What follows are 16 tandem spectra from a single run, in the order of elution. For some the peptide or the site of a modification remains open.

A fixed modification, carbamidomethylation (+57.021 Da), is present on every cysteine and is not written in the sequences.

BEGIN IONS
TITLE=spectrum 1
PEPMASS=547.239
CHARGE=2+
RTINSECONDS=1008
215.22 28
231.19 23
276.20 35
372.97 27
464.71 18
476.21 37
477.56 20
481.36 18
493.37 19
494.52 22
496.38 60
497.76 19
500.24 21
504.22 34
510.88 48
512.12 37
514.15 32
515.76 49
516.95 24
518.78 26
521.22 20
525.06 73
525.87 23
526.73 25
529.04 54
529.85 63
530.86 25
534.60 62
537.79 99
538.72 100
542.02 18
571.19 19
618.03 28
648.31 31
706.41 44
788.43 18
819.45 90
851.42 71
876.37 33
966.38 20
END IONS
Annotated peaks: [(215.22, "a2"), (276.20, "y2"), (851.42, "y7")]
Peptide: IEESDM(ox)PEK
P(correct): 0.90

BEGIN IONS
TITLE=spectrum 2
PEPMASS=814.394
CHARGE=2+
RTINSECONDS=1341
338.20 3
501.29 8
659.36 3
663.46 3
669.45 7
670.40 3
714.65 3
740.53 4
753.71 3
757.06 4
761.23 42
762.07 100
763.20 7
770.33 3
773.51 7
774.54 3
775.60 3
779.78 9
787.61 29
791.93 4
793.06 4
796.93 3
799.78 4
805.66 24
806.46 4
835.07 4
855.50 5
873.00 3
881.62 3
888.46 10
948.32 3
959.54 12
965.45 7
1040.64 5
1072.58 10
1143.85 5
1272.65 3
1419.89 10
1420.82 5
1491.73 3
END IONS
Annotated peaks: [(338.20, "b3-H2O"), (501.29, "y5"), (659.36, "y7"), (669.45, "b6"), (670.40, "b6+i"), (740.53, "b7"), (773.51, "y8"), (774.54, "y8+i"), (805.66, "precursor-H2O²⁺"), (855.50, "b8"), (888.46, "y9"), (959.54, "y10"), (1040.64, "b10"), (1072.58, "y11"), (1143.85, "y12"), (1272.65, "y13"), (1419.89, "y14"), (1420.82, "y14+i")]
Peptide: HAFEALADNASPAASR
P(correct): 0.99

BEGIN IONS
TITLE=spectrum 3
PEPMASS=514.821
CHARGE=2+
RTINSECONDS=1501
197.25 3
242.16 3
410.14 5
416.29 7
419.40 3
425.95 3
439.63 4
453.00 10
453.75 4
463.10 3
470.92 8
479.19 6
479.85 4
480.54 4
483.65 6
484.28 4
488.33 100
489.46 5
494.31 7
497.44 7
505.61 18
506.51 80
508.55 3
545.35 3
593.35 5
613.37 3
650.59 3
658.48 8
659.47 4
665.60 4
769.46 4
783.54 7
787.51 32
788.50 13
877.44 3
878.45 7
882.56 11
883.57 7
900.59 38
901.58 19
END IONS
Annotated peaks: [(242.16, "b2"), (416.29, "y4"), (484.28, "b4"), (505.61, "precursor-H2O²⁺"), (545.35, "y5"), (613.37, "b5"), (658.48, "y6"), (659.47, "y6+i"), (769.46, "y7-H2O"), (783.54, "b7"), (787.51, "y7"), (788.50, "y7+i"), (882.56, "b8"), (900.59, "y8"), (901.58, "y8+i")]
Peptide: KLELEGLVK
P(correct): 0.99

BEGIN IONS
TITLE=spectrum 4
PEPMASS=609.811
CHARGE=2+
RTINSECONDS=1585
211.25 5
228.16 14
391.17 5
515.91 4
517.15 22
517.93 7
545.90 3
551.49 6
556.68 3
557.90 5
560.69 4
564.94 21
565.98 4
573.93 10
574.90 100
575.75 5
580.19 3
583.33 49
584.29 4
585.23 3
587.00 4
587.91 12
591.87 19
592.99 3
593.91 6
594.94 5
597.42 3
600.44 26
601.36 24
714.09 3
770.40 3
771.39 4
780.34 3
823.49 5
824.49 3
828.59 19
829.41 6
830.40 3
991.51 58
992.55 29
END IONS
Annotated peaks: [(211.25, "b2-NH3"), (228.16, "b2"), (391.17, "b3"), (771.39, "y7"), (828.59, "y8"), (829.41, "y8+i"), (991.51, "y9"), (992.55, "y9+i")]
Peptide: VQYGGYSAFVK
P(correct): 0.99

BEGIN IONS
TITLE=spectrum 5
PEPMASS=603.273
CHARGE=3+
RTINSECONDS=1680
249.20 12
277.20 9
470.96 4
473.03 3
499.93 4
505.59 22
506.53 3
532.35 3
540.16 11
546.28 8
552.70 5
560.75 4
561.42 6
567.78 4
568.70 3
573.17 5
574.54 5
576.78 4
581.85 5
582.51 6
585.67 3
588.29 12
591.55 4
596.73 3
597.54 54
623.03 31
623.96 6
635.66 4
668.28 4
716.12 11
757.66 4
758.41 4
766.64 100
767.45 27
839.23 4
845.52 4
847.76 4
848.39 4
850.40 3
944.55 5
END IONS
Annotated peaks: [(249.20, "a2"), (277.20, "b2"), (505.59, "y8²⁺ or y12-H2O³⁺"), (546.28, "b4-H2O"), (574.54, "y9²⁺"), (588.29, "y5-H2O"), (597.54, "precursor-H2O³⁺"), (623.03, "y10²⁺"), (716.12, "y11²⁺"), (766.64, "y12²⁺"), (850.40, "y7")]
Peptide: LYTWPHCPFCNNAK
P(correct): 0.99

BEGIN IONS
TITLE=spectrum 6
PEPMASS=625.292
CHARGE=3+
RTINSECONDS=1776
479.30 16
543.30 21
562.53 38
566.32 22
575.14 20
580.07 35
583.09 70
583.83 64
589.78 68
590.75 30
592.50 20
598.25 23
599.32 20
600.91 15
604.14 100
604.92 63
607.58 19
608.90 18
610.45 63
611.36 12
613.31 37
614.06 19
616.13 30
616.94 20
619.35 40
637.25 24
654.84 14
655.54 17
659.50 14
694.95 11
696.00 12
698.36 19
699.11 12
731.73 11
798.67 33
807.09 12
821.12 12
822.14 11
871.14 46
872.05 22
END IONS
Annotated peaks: [(479.30, "y4"), (566.32, "y5"), (583.83, "b11²⁺"), (589.78, "y12²⁺"), (610.45, "b12-H2O²⁺"), (637.25, "y6"), (654.84, "b13²⁺"), (698.36, "b14²⁺")]
Peptide: MIFM(ox)TGPLTGTAASCSGR
P(correct): 0.60
Not ruled out: M(ox)IFMTGPLTGTAASCSGR 0.25

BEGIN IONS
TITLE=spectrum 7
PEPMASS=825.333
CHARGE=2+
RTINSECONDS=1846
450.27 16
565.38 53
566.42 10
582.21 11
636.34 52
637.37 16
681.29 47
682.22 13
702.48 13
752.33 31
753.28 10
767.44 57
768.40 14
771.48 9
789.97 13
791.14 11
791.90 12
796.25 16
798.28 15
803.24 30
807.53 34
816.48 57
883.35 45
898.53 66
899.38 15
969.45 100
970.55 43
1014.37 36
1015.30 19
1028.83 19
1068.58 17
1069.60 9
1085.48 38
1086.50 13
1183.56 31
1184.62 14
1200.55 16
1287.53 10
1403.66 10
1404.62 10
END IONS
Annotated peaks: [(450.27, "y4"), (565.38, "y5"), (566.42, "y5+i"), (582.21, "b5"), (636.34, "y6"), (637.37, "y6+i"), (681.29, "b6"), (682.22, "b6+i"), (702.48, "y13²⁺"), (752.33, "b7"), (753.28, "b7+i"), (767.44, "y7"), (768.40, "y7+i"), (816.48, "precursor-H2O²⁺"), (883.35, "b8"), (898.53, "y8"), (899.38, "y8+i"), (969.45, "y9"), (970.55, "y9+i"), (1014.37, "b9"), (1015.30, "b9+i"), (1068.58, "y10"), (1069.60, "y10+i"), (1085.48, "b10"), (1086.50, "b10+i"), (1183.56, "y11"), (1184.62, "y11+i"), (1200.55, "b11"), (1287.53, "b12"), (1403.66, "y13"), (1404.62, "y13+i")]
Peptide: DMGYDVAMMADSTSR
P(correct): 0.99

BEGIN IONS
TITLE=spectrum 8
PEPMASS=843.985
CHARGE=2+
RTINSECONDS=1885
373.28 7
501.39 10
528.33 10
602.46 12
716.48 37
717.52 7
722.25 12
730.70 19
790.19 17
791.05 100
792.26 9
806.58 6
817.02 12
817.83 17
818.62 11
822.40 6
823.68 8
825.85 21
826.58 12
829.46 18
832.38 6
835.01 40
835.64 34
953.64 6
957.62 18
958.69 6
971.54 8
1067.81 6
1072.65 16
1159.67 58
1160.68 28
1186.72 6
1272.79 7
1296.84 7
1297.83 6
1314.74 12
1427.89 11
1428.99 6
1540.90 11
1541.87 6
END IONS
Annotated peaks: [(373.28, "y3"), (501.39, "y4"), (528.33, "b5"), (602.46, "y5"), (716.48, "y6"), (717.52, "y6+i"), (829.46, "y7"), (835.01, "precursor-H2O²⁺"), (953.64, "b9-H2O"), (957.62, "y8"), (958.69, "y8+i"), (971.54, "b9"), (1067.81, "b10-H2O"), (1072.65, "y9"), (1159.67, "y10"), (1160.68, "y10+i"), (1186.72, "b11"), (1272.79, "y11"), (1296.84, "b12-H2O"), (1314.74, "b12"), (1427.89, "b13"), (1428.99, "b13+i"), (1540.90, "b14"), (1541.87, "b14+i")]
Peptide: LLSTLSDQLNTQIIK
P(correct): 0.99

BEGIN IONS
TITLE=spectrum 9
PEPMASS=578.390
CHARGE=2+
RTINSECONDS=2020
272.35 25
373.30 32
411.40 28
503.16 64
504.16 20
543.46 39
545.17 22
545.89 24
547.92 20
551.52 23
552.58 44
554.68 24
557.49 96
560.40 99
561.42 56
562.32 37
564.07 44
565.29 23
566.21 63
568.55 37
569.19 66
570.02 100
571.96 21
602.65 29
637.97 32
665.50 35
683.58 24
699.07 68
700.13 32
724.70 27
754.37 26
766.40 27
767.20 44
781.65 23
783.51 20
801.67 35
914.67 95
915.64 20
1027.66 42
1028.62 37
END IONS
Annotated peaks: [(373.30, "y3"), (551.52, "b5-H2O"), (569.19, "precursor-H2O²⁺"), (683.58, "y6-NH3"), (766.40, "b7-NH3"), (783.51, "b7"), (801.67, "y7"), (914.67, "y8"), (915.64, "y8+i"), (1027.66, "y9")]
Peptide: KILTLVDLLK
P(correct): 0.99

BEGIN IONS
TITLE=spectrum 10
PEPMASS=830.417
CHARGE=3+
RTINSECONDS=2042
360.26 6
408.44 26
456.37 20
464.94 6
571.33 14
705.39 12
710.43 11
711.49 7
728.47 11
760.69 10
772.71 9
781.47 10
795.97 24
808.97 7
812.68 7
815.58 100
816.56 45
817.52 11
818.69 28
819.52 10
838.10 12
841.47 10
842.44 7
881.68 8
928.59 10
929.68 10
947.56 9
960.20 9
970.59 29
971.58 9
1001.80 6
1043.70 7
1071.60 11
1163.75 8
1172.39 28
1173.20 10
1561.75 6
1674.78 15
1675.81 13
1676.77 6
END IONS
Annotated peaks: [(408.44, "y7²⁺"), (456.37, "y4"), (464.94, "y8²⁺"), (571.33, "y5"), (728.47, "b7"), (760.69, "y14²⁺"), (781.47, "b15²⁺"), (815.58, "y7"), (816.56, "y7+i"), (838.10, "b16²⁺"), (841.47, "b8"), (881.68, "y16²⁺"), (928.59, "y8"), (960.20, "b18²⁺"), (970.59, "b9"), (971.58, "b9+i"), (1043.70, "y9"), (1071.60, "b10"), (1172.39, "b22²⁺"), (1561.75, "b15"), (1674.78, "b16"), (1675.81, "b16+i")]
Peptide: EQAASQILETSSNSDLPFDPIVK
P(correct): 0.90

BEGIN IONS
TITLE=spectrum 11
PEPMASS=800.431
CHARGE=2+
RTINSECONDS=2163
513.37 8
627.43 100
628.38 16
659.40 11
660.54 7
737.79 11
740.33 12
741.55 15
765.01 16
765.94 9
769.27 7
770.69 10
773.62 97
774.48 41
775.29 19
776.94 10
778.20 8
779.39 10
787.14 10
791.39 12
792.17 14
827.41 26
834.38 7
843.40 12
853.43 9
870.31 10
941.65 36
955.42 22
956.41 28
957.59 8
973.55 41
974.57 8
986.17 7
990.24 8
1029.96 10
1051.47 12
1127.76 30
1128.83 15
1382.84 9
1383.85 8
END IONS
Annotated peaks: [(513.37, "y5-NH3"), (627.43, "y6"), (628.38, "y6+i"), (659.40, "b5"), (740.33, "y7"), (773.62, "b6"), (774.48, "b6+i"), (791.39, "precursor-H2O²⁺"), (827.41, "y8"), (843.40, "b7-NH3"), (941.65, "y9"), (955.42, "b8-H2O"), (956.41, "b8-NH3"), (957.59, "b8-NH3+i"), (973.55, "b8"), (974.57, "b8+i"), (1127.76, "y10"), (1128.83, "y10+i"), (1382.84, "b12"), (1383.85, "b12+i")]
Peptide: LMDIWNSIPAQLAK
P(correct): 0.90

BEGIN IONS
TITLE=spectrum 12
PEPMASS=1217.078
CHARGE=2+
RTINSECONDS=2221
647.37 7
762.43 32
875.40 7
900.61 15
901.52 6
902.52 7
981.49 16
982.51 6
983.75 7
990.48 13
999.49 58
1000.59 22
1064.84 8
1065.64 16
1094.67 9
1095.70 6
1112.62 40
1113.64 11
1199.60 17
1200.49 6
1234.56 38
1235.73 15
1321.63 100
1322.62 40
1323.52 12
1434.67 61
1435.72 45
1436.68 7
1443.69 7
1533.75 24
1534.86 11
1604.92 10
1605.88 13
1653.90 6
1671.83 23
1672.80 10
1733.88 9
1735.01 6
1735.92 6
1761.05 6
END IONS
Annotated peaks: [(647.37, "y5"), (762.43, "y6"), (875.40, "y7"), (900.61, "b9"), (901.52, "b9+i"), (981.49, "b10-H2O"), (990.48, "y8"), (999.49, "b10"), (1000.59, "b10+i"), (1094.67, "b11-H2O"), (1095.70, "b11-H2O+i"), (1112.62, "b11"), (1113.64, "b11+i"), (1199.60, "b12"), (1200.49, "b12+i"), (1234.56, "y10"), (1235.73, "y10+i"), (1321.63, "y11"), (1322.62, "y11+i"), (1434.67, "y12"), (1435.72, "y12+i"), (1443.69, "b14"), (1533.75, "y13"), (1534.86, "y13+i"), (1604.92, "y14"), (1653.90, "b16-H2O"), (1671.83, "b16"), (1672.80, "b16+i"), (1733.88, "y15"), (1735.01, "y15+i")]
Peptide: GAEIESLEAVISDEDIDEEITR
P(correct): 0.90

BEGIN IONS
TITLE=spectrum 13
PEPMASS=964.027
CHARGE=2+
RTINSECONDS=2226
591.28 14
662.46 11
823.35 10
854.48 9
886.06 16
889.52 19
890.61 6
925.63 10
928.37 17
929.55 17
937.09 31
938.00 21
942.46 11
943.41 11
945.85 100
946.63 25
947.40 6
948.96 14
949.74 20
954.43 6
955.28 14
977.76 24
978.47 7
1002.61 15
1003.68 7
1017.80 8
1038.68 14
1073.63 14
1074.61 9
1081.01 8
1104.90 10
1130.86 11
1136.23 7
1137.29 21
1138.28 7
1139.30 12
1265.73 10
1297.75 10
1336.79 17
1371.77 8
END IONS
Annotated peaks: [(591.28, "y5"), (662.46, "y6"), (854.48, "b8"), (889.52, "y8"), (890.61, "y8+i"), (925.63, "b9"), (955.28, "precursor-H2O²⁺"), (1002.61, "y9"), (1003.68, "y9+i"), (1038.68, "b10"), (1073.63, "y10"), (1074.61, "y10+i"), (1265.73, "b12"), (1336.79, "b13")]
Peptide: IVNLADDLALNLATSDIR
P(correct): 0.90

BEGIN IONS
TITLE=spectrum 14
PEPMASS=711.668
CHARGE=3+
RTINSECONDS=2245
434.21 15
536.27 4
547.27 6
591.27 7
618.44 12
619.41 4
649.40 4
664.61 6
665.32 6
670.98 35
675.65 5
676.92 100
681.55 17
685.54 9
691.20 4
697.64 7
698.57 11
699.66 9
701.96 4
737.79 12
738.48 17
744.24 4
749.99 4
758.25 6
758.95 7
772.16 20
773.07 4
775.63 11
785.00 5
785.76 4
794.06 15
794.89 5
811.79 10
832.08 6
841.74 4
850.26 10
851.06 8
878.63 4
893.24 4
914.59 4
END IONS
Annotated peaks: [(434.21, "y4"), (547.27, "y5"), (591.27, "b5"), (618.44, "y11²⁺ or y6"), (698.57, "y12²⁺"), (738.48, "b6"), (772.16, "y13²⁺"), (794.06, "b13²⁺"), (850.26, "b14²⁺")]
Peptide: EFTNVFCFNDQIALGAMR
P(correct): 0.90

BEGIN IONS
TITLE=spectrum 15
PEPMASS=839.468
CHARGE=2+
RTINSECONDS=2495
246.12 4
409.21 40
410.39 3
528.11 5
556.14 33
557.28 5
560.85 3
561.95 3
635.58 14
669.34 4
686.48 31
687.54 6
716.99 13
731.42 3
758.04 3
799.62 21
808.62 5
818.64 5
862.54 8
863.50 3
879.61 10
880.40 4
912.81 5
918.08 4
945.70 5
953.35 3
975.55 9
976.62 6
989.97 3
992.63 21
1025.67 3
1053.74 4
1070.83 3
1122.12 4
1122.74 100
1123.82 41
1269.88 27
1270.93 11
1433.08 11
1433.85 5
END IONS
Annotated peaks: [(246.12, "b2"), (409.21, "b3"), (410.39, "b3+i"), (556.14, "b4"), (557.28, "b4+i"), (561.95, "y10²⁺"), (635.58, "y11²⁺ or b5-H2O"), (669.34, "y6-NH3"), (686.48, "y6"), (687.54, "y6+i"), (716.99, "y12²⁺"), (799.62, "y7"), (862.54, "b7-NH3"), (863.50, "b7-NH3+i"), (879.61, "b7"), (912.81, "y8"), (975.55, "b8-NH3"), (976.62, "b8-NH3+i"), (992.63, "b8"), (1025.67, "y9"), (1122.74, "y10"), (1123.82, "y10+i"), (1269.88, "y11"), (1270.93, "y11+i"), (1433.08, "y12")]
Peptide: NMYFPLLIPESLLK
P(correct): 0.99

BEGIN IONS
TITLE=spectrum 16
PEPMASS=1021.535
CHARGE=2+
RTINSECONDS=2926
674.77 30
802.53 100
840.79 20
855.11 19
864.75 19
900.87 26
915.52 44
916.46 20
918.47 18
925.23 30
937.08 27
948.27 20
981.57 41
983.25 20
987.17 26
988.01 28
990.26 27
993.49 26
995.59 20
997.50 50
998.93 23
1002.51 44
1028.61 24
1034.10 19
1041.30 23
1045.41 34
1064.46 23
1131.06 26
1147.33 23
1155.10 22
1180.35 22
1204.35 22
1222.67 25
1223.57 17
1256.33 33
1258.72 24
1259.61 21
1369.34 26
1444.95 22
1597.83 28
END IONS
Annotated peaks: [(802.53, "y8"), (915.52, "y9"), (916.46, "y9+i"), (997.50, "b10-NH3"), (1028.61, "y10"), (1222.67, "b12-H2O"), (1223.57, "b12-H2O+i"), (1258.72, "y12"), (1259.61, "y12+i")]
Peptide: VSIGLENADDLIGALDDALK
P(correct): 0.90

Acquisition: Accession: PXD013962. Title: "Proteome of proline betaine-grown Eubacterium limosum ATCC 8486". Source organism: Eubacterium limosum. The study asks which enzymes let the human gut acetogen Eubacterium limosum demethylate proline betaine to N-methyl proline. Cells grown on defined medium with proline betaine were profiled by proteomics, and the proteomes were compared with lactate-grown cells to find the proline betaine:tetrahydrofolate methyltransferase system. enzyme=trypsin. The instrument was Orbitrap Fusion. Expect fragment mass errors of up to 0.5 m/z.